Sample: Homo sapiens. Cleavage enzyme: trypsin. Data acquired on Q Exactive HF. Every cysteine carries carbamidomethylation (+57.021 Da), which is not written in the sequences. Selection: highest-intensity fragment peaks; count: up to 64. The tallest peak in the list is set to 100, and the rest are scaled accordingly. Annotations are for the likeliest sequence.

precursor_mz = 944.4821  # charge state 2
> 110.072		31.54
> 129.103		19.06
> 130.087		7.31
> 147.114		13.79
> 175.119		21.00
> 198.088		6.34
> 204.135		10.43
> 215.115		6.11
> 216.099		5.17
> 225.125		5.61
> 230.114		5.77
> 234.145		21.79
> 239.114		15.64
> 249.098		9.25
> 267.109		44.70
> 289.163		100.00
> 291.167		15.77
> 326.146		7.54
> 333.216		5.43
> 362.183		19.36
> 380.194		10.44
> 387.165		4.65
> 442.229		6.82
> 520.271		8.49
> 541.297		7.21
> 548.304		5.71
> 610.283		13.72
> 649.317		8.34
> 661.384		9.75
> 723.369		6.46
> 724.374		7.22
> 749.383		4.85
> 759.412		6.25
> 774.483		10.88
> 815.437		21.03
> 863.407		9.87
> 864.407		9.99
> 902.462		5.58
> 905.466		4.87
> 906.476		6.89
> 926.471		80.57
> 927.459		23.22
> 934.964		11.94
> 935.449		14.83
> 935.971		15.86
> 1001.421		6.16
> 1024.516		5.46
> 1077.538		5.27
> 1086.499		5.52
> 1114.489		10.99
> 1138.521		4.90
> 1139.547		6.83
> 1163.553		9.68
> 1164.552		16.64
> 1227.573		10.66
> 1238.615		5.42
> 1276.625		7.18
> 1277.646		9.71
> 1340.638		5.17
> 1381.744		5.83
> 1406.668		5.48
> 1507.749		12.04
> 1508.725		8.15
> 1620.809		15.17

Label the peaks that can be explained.
147.114 [y1+ +K]; 234.145 [y2+ +S]; 333.216 [y3+ +V]; 548.304 [y5+ +NT]; 661.384 [y6+ +L]; 774.483 [y7+ +I]; 1381.744 [y12+]; 216.099 [b3+ +GGT]; 1001.421 [b9+]; 1114.489 [b10+ +I]; 1227.573 [b11+ +I]; 1340.638 [b12+ +L]; 129.103 [y1-H2O+]; 130.087 [y1-NH3+]; 198.088 [b3-H2O+]; 326.146 [b4-H2O+]; 1086.499 [a10+]; 935.971 [precursor-NH3++]; 110.072 [imm. H]

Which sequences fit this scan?
GGTQYDQNHIILNTVSK
Chance of being right: 99%

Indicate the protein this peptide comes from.
Beta/gamma crystallin domain-containing protein 1 (CRYBG1, Q9Y4K1), residues 2101 to 2117.